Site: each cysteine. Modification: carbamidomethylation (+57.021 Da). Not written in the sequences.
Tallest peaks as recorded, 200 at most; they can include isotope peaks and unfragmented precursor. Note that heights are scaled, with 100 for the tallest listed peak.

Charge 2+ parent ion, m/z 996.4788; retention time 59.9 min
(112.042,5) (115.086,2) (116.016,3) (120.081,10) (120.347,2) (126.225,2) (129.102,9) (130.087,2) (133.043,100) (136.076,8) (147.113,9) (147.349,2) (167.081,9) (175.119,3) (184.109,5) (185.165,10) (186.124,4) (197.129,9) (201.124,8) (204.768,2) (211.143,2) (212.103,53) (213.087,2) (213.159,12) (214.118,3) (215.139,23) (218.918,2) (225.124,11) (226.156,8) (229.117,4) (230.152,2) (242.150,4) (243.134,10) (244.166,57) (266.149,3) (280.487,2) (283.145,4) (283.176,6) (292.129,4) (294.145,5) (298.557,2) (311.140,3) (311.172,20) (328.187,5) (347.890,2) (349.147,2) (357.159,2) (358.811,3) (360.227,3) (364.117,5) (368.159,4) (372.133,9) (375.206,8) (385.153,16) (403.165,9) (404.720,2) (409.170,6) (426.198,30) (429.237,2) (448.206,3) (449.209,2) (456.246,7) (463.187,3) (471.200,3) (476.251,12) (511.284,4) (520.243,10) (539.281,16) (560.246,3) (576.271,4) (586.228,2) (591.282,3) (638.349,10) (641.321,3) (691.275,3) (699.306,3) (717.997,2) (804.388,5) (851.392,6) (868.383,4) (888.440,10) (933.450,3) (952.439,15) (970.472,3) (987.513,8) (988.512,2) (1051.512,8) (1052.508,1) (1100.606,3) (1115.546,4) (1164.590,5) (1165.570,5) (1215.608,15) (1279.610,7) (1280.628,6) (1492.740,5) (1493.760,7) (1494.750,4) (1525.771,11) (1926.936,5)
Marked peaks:
y_1 +K 147.113
y_2 +P 244.166
y_3 +M 375.206
y_4 +T 476.251
y_7 +M(ox)DI 851.392
y_8 +T 952.439
y_9 +V 1051.512
y_10 +L 1164.590
y_11 +D 1279.610
y_13 +NV 1492.740
b_2 +EL 243.134
b_3 +C 403.165
y_1-18 129.102
y_1-17 130.087
y_2-18 226.156
y_9-64 987.513
y_10-64 1100.606
b_2-18 225.124
b_3-18 385.153
a_2 215.139
internal PNV 311.172
internal VDL 328.187
internal TM(ox)D 364.117
internal CPN 372.133
internal PNVD 426.198
internal DLVT 429.237
internal VTM(ox)D 463.187
internal CPNV 471.200
internal PNVDL 539.281
internal PNVDLV 638.349
imm. C(cam) 133.043
y_9-64 M+1 988.512
y_9 M+1 1052.508
Suggested sequence: ELCPNVDLVTM(ox)DITMPK - secure
Precursor mass error: +0.8 ppm | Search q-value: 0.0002 | Stretches of unproven order: E1-L2, N5-V6, M11-I13

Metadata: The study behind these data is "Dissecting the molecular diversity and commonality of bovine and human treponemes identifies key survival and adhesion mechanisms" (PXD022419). Recorded for this sample: organism: Treponema pedis; material: cell pellet. Peptides were produced with trypsin as the protease. Mass spectrometer used: Q Exactive.